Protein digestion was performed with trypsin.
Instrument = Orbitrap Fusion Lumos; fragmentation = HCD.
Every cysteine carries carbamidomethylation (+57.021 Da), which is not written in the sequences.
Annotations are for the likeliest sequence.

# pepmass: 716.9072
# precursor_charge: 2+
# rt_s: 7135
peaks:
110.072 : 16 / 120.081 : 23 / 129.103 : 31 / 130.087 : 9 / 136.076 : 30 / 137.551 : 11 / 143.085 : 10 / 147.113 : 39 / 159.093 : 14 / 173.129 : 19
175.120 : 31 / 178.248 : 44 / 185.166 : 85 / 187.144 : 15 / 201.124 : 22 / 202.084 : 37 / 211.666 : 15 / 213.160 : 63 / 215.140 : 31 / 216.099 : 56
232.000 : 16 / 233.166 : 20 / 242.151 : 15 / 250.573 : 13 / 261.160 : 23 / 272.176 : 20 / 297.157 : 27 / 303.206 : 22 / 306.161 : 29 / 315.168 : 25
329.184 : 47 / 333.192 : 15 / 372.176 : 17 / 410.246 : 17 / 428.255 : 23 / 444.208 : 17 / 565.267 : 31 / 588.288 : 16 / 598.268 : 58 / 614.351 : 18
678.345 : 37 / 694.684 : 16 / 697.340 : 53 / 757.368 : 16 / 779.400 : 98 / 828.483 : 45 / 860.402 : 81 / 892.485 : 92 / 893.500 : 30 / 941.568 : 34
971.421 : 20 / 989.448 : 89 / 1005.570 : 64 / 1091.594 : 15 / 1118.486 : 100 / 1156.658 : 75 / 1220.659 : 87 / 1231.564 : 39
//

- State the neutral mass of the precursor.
  1431.800 Da, the result of (m/z minus 1.00728) times 2.

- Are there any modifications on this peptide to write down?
  Yes. Modification entry: oxidation on M9.

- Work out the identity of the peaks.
  - 147.113: y(1) +K
- 303.206: y(3) +GV
- 565.267: y(5) +M[Oxidation]D
- 678.345: y(6) +L
- 779.400: y(7) +T
- 892.485: y(8) +L
- 1005.570: y(9) +L
- 1220.659: y(11) +SQ
- 213.160: b(2) +IV
- 428.255: b(4) +SQ
- 129.103: y(1)-H2O
- 130.087: y(1)-NH3
- 614.351: y(6)-CH4SO
- 828.483: y(8)-CH4SO
- 941.568: y(9)-CH4SO
- 1156.658: y(11)-CH4SO
- 410.246: b(4)-H2O
- 185.166: a(2)
- 297.157: int VSQ-H2O
- 315.168: int VSQ
- 329.184: int SQL

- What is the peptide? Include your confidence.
  * IVSQLLTLM[Oxidation]DGVK, 99%

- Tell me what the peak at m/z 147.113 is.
  Peak m/z 147.113 -> y(1): the last residue (K), charge 1+.

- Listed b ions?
  b2 and b4.